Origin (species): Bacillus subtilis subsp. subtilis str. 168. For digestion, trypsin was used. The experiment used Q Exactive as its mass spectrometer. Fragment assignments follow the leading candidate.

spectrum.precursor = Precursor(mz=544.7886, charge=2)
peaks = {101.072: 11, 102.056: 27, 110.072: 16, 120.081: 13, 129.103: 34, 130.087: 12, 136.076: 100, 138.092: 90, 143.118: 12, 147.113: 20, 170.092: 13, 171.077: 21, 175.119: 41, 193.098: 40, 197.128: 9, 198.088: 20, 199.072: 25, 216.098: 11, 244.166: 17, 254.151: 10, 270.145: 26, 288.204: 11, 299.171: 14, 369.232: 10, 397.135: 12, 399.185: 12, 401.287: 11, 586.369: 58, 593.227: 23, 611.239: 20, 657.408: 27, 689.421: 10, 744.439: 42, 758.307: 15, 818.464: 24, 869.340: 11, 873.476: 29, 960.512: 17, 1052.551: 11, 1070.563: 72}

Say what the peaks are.
  175.119 y1+ +R
  288.204 y2+ +L
  401.287 y3+ +L
  586.369 y5+ +GQ
  657.408 y6+ +A
  744.439 y7+ +S
  873.476 y8+ +E
  960.512 y9+ +S
  216.098 b2+ +QS
  198.088 b2-H2O+
  199.072 b2-NH3+
  101.072 a1+
  299.171 GQL internal
  102.056 immonium E

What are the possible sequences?
QSESAGQLLR (confidence 0.99)

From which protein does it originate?
Uncharacterized protein YqjN (yqjN, P54551), residues 536 to 545.

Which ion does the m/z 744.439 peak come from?
At m/z 744.439 the ion is y7+, which denotes the last 7 residues (SAGQLLR), charge 1+.

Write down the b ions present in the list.
b2.